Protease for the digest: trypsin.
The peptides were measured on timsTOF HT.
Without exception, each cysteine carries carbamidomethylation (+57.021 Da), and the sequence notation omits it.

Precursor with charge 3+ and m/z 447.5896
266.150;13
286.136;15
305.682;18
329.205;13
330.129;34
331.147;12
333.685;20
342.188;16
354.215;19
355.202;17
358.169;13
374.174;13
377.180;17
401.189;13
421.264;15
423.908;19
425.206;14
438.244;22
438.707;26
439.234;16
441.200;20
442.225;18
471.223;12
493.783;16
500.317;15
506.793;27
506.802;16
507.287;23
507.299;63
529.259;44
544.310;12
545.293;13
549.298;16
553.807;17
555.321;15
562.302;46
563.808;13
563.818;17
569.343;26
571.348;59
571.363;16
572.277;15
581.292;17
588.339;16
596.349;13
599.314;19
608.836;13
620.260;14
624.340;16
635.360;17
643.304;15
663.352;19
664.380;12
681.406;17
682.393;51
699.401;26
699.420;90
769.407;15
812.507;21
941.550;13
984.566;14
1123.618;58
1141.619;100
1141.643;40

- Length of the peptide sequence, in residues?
  Its length is 12 residues.

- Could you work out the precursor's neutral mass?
  Neutral mass = 3 × (m/z − 1.00728) = 1339.747 Da.

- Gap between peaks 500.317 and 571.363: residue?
  The spacing of 71.046 matches alanine (A), whose residue mass is 71.037.

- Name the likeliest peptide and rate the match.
  AKEAELQAKQPK
Confidence: confident, 99%
Other possibilities: none found

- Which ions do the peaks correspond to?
  - int. EAE, 330.129
- y(3)-H2O, 354.215
- y(3)-NH3, 355.202
- y(11)³⁺, 423.908
- y(4), 500.317
- y(9)²⁺, 506.793
- b(5), 529.259
- b(10)²⁺, 549.298
- y(10)-H2O²⁺, 562.302
- y(5), 571.363
- b(6)-H2O, 624.340
- y(11)²⁺, 635.360
- y(6)-NH3, 682.393
- y(6), 699.420
- y(7), 812.507
- y(8), 941.550
- y(10)-H2O, 1123.618
- y(10), 1141.619